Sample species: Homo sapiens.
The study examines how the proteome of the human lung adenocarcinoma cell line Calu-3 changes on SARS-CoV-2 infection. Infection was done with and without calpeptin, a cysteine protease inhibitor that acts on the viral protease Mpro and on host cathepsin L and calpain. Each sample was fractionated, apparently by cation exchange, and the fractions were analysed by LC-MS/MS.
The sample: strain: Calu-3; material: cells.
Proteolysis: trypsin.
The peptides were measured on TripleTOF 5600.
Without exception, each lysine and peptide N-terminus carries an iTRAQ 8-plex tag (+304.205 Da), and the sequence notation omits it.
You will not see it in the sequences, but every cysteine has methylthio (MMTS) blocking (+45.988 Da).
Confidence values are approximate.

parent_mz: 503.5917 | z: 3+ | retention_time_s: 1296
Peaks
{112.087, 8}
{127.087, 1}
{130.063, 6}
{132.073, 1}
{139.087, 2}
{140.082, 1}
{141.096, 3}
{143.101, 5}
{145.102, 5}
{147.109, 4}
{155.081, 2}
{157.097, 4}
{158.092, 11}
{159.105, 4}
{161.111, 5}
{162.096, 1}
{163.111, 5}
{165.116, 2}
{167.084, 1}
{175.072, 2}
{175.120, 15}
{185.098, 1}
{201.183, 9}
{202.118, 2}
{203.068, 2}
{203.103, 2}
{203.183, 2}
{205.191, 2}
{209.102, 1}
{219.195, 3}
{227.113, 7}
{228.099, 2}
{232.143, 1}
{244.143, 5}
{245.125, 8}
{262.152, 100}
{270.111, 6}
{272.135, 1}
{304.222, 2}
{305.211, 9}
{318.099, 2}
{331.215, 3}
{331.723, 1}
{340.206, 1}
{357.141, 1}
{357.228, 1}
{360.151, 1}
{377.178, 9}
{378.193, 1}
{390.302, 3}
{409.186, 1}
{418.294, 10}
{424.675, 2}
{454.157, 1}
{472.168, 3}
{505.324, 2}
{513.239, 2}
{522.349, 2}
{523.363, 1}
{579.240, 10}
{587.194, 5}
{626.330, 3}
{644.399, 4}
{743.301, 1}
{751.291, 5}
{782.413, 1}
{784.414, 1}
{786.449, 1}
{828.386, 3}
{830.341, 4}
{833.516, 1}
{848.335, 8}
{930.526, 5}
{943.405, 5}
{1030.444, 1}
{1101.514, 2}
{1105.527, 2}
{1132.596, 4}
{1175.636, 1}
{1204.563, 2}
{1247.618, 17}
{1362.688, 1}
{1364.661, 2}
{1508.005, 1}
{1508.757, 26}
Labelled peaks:
- 175.120: y1 +R
- 262.152: y2 +S
- 377.178: y3 +D
- 579.240: y5 +SD
- 751.291: y7 +GD
- 848.335: y8 +P
- 424.675: y8++
- 418.294: b1 +I
- 505.324: b2 +S
- 331.215: b3++ +R
- 930.526: b6 +PGD
- 1132.596: b8 +SD
- 1247.618: b9 +D
- 158.092: y1-NH3
- 244.143: y2-H2O
- 245.125: y2-NH3
- 360.151: y3-NH3
- 830.341: y8-H2O
- 644.399: b3-NH3
- 390.302: a1
- 1508.757: precursor
- 127.087: int. PG-CO
- 155.081: int. PG
- 175.072: int. DS-CO
- 203.068: int. DS
- 270.111: int. PGD
- 357.141: int. PGDS
- 472.168: int. PGDSD
- 587.194: int. PGDSDD
- 112.087: R-NH3 immonium
- 305.211: cleaved tag
First choice: ISRPGDSDDSR
Conf.: secure, 99%
Runners-up: n/a
Chemical formula: C53[13C]7H101N20[15N]O24 | Monoisotopic mass: 1507.7534 Da | Intensity explained: 70% | Protein match: Heterogeneous nuclear ribonucleoprotein L (HNRNPL, P14866) | Taxon: Homo sapiens | Neutral mass: 1507.753 Da | Order not shown by the fragments: G5-D6, S7-D8